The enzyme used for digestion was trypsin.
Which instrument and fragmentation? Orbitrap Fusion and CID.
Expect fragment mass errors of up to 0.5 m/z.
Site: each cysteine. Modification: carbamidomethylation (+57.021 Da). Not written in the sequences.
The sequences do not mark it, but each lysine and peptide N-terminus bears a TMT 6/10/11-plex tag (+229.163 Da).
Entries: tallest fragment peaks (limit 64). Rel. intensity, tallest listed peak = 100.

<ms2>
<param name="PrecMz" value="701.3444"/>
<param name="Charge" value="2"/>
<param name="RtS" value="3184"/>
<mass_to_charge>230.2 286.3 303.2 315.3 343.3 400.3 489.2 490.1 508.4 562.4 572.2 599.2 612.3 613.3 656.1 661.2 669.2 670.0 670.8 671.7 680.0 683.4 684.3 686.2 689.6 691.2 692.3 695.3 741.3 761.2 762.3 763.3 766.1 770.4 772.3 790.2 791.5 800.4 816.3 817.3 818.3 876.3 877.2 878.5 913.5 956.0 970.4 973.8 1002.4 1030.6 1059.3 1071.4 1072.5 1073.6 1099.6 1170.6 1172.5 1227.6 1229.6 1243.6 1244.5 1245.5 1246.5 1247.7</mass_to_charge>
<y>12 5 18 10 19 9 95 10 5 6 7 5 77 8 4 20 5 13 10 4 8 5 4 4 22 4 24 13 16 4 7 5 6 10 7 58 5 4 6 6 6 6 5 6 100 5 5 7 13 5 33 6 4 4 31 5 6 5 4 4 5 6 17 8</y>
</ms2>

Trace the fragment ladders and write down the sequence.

Precursor: m/z 701.3444; charge: 2+; neutral mass: 1400.674 Da.

Reading from the C-terminal end, the y series starts at water plus a proton (19.018):
y ion 303.2: +284.2 = a gap that may be F + H, or H + M(+15.99), or Q + R (this step gives no order)
y ion 489.2: +186.0 = a gap that may be W, or A + D, or E + G, or S + V (this step gives no order)
y ion 661.2: +172.0 = a gap that may be A + T, or D + G (this step gives no order)
y ion 790.2: +129.0 = E
y ion 1002.4: +212.2 = a gap that may be D + P, or L/I + V (this step gives no order)
y ion 1059.3: +56.9 = G
Last y ion to MH+: 342.4 = L/I with the terminal +229.16

Series: b; read from: N-terminus; start: a proton (1.007):
b1 343.3: +342.3 = L/I with the terminal +229.16
b2 400.3: +57.0 = G
b4 612.3: +212.0 = a gap that may be D + P, or L/I + V (this step gives no order)
b5 741.3: +129.0 = E
b7 913.5: +172.2 = a gap that may be A + T, or D + G (this step gives no order)
b8 970.4: +56.9 = G
b9 1099.6: +129.2 = E
b10 1170.6: +71.0 = A
b11 1227.6: +57.0 = G
(MH+ - H2O) less the final b ion: 156.1 = R

Sequence with mass gaps: LG(212.0 Da)E(172.2 Da)GEAGR. I and L are not distinguished.

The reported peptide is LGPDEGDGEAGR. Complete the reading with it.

The gap of 212.0 is PD, calculated 212.080.
The gap of 172.2 is GD, calculated 172.048.
Peptide mass: 1400.673 Da (calculated).

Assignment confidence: very high, 99%
Peak identities:
303.2	y3
489.2	y5
661.2	y7
790.2	y8
1002.4	y10
1059.3	y11
343.3	b1
400.3	b2
612.3	b4
741.3	b5
913.5	b7
970.4	b8
1099.6	b9
1170.6	b10
1227.6	b11
772.3	y8-H2O
315.3	a1
770.4	a6
692.3	precursor-H2O²⁺
490.1	y5 isotope
613.3	b4 isotope